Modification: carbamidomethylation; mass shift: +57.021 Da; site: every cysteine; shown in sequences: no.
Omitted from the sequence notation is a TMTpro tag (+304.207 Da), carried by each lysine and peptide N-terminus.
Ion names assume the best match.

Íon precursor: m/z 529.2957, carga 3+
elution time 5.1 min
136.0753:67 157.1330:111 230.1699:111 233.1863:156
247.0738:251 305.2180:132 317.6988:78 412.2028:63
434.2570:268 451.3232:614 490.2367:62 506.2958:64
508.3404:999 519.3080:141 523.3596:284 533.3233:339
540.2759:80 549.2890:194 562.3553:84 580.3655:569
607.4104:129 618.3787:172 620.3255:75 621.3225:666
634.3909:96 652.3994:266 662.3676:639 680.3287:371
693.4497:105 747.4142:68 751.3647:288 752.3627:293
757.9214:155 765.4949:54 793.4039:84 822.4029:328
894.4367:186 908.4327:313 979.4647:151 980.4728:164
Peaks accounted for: 434.2570 is b1 | 451.3232 is y1 | 508.3404 is y2 | 533.3233 is b2 | 607.4104 is y3 | 662.3676 is b3 | 793.4039 is b4 | 908.4327 is b5 | 979.4647 is b6 | 980.4728 is b6 13C
Best candidate: EVEMDAVGK [secure, 99%]
Modifications: only the fixed ones; Molecular formula: C56[13C]14H118N12[15N]4O22S; Mass error: -1.6 ppm; Bonds covered: 8 of 8; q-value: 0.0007; Source protein: Carbamoyl-phosphate synthase [ammonia], mitochondrial (CPS1, P31327); Taxon: Homo sapiens

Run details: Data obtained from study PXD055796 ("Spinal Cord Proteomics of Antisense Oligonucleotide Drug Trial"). Organism(s): Homo sapiens. Enzymatic digestion was performed using trypsin. Spectra were recorded on Orbitrap Astral using HCD fragmentation.